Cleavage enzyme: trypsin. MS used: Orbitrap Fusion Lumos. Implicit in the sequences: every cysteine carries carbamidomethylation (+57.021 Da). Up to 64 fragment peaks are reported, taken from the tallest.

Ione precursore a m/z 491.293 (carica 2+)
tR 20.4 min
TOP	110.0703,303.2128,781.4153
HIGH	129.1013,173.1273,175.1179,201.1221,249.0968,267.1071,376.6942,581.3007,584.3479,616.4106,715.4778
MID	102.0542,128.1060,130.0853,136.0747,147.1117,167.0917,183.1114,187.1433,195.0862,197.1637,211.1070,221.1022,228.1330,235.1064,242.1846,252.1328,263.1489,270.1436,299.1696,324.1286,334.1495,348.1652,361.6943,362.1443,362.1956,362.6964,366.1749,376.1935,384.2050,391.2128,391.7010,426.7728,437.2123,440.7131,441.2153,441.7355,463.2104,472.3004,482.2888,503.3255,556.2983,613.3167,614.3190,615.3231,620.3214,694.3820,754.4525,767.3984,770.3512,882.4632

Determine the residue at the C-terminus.
Arginine (R)

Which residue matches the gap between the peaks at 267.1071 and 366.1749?
The gap is 99.0678, which matches valine (V), residue mass 99.0684.

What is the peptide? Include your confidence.
EHVLSIKR
How sure: 99%

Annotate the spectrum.
y1 175.12 | y2 303.21 | y4 503.33 | y5 616.41 | y6 715.48 | y7++ 426.77 | b2 267.11 | b3 366.17 | b2-H2O 249.10 | b3-H2O 348.17 | a1 102.05 | precursor-H2O++ 482.29 | imm(H) 110.07
Probable co-eluting peptide: VTSLYDKR, charge 2, m/z 491.27; its peaks: b2 201.12 | y4 581.30 | y5 694.38 | y6 781.42 | y7 882.46